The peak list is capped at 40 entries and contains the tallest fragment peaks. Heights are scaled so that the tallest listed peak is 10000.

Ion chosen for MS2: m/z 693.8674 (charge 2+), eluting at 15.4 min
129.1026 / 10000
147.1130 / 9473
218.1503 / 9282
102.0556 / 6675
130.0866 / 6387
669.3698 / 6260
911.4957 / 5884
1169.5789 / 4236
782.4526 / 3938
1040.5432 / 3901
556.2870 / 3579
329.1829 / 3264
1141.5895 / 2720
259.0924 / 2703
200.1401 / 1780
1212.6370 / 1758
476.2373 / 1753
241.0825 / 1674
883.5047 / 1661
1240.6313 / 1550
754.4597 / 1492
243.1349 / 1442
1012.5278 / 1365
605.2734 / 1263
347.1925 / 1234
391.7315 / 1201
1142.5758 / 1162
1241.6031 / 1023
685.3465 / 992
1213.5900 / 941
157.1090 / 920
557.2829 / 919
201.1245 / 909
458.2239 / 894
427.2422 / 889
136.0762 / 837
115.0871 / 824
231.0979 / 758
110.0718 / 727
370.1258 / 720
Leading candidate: RQAAEILEEEAK
Confidence: near certain, 99%
Modified residues: none | Formula: C58H99N17O22 | Precursor error: +3.7 ppm | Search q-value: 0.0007 | Precursor neutral mass: 1385.720 Da
Marked peaks: y1 147.1130; y2 218.1503; y3 347.1925; y4 476.2373; y5 605.2734; b4 427.2422; b5 556.2870; b6 669.3698; b7 782.4526; b7++ 391.7315; b8 911.4957; b9 1040.5432; b10 1169.5789; b11 1240.6313; y1-H2O 129.1026; y1-NH3 130.0866; y2-H2O 200.1401; y2-NH3 201.1245; y3-H2O 329.1829; y4-H2O 458.2239; y11-NH3 1213.5900; a7 754.4597; a8 883.5047; a10 1141.5895; p-NH3++ 685.3465; int EE-CO 231.0979; int EE-H2O 241.0825; int EI 243.1349; int EE 259.0924; immonium E 102.0556

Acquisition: Sample: Nitrospira moscoviensis. Sample details: strain: M-1; genome: NZ_CP011801.1; material: cells; medium: NOB mineral salts medium with nitrite; setting: membrane bioreactor, steady state; extract: membrane protein fraction (DDM solubilised). Proteins were subjected to digestion with trypsin. The spectra were recorded on Q Exactive.